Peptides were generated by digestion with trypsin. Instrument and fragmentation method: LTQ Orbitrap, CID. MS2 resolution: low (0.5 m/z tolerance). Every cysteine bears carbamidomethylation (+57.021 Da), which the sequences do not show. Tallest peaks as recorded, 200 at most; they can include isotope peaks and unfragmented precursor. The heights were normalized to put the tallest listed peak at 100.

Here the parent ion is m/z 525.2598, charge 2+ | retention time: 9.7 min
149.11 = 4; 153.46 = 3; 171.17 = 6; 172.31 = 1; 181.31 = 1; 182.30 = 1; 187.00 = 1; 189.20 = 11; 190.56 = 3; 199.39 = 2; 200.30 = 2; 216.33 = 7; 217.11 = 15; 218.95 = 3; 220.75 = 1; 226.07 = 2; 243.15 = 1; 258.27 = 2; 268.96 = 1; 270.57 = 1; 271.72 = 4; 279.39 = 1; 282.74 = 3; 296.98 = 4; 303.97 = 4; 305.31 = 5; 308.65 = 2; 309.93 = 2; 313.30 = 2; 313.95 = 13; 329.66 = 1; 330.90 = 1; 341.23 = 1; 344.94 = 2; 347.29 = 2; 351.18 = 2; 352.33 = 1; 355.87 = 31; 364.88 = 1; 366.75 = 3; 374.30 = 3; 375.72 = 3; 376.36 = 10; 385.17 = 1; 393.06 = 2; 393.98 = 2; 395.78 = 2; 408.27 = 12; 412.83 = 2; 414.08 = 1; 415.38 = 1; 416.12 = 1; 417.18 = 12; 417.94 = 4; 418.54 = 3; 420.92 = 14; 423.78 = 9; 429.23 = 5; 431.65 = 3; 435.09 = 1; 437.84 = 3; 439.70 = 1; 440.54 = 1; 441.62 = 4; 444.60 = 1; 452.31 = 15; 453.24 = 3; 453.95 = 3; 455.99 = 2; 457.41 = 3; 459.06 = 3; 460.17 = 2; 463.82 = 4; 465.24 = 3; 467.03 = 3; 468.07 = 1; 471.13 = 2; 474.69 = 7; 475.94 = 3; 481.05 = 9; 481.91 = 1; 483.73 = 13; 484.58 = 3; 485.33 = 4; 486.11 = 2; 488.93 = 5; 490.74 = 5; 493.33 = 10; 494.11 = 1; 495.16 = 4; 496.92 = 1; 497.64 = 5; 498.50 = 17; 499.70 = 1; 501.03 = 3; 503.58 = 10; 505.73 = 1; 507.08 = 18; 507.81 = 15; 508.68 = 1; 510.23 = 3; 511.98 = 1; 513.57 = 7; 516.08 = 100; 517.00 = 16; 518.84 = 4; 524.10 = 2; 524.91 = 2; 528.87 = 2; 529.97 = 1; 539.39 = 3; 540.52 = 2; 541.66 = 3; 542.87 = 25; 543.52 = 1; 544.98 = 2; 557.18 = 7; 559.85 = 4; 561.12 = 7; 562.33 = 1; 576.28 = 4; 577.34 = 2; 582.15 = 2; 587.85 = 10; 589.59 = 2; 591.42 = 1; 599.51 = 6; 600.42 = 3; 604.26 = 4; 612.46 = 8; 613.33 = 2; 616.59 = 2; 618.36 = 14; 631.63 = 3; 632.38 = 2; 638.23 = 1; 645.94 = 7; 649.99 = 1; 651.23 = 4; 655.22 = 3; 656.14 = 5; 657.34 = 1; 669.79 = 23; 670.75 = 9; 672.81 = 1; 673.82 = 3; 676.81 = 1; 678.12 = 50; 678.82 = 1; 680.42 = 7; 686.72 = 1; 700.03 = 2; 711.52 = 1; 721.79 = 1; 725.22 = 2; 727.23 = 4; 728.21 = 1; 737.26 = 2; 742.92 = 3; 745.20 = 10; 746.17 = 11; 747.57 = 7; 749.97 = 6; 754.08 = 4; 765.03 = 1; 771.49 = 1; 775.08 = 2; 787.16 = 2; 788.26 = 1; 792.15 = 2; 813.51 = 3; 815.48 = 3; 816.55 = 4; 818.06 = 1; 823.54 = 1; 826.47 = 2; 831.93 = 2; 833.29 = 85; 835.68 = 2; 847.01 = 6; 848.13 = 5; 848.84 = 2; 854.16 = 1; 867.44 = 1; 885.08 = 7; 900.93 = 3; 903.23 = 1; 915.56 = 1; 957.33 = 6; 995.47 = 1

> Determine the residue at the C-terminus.
The residue is lysine (K).

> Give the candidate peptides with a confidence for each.
SESQEIASAK
Conf.: 99%
Alternative assignments: none found

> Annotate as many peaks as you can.
a2 at 189.20 | b2 at 217.11 | b3 at 303.97 | y4 at 376.36 | y8-H2O++ at 408.27 | y8++ at 417.18 | precursor-H2O++ at 516.08 | b5 at 561.12 | y6 at 618.36 | b7-H2O at 727.23 | b7-H2O isotope at 728.21 | b7 at 745.20 | y7 at 746.17 | y8 at 833.29